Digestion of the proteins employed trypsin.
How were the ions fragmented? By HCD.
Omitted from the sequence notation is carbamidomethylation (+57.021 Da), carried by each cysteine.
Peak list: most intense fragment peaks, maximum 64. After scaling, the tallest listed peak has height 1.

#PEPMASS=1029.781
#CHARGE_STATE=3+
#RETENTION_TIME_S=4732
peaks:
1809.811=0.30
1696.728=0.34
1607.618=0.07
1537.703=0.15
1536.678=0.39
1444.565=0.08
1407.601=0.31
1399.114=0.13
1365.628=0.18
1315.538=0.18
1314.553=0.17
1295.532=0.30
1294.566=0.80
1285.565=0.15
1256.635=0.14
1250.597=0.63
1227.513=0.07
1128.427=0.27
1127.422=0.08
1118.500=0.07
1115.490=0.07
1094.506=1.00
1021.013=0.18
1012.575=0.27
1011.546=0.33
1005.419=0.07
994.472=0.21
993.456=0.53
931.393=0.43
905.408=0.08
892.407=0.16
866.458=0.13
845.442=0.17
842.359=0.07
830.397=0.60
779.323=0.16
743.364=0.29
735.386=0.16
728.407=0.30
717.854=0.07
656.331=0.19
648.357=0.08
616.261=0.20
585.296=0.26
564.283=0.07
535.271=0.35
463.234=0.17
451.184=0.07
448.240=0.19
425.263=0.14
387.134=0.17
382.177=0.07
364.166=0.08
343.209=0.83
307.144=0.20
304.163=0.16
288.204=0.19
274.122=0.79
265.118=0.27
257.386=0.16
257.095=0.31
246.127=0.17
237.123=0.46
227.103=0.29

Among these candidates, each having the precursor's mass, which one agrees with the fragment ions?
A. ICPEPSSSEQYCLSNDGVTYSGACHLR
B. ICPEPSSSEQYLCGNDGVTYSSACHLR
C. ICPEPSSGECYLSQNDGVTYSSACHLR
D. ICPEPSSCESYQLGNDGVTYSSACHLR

Answer: B (ICPEPSSSEQYLCGNDGVTYSSACHLR).

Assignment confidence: 99%
Assigned peaks:
mz,ion
227.10,int PE
237.12,int TY-CO
246.13,a2
265.12,int TY
274.12,b2
288.20,y2
387.13,int CPE
425.26,y3
585.30,y4
616.26,int PSSSEQ
656.33,y5
743.36,y6
830.40,y7
905.41,y16²⁺
993.46,y8
1094.51,y9
1115.49,y19²⁺
1250.60,y11
1285.57,y23-H2O²⁺
1294.57,y23²⁺
1365.63,y12
1407.60,y25²⁺
1536.68,y14
1696.73,y15
1809.81,y16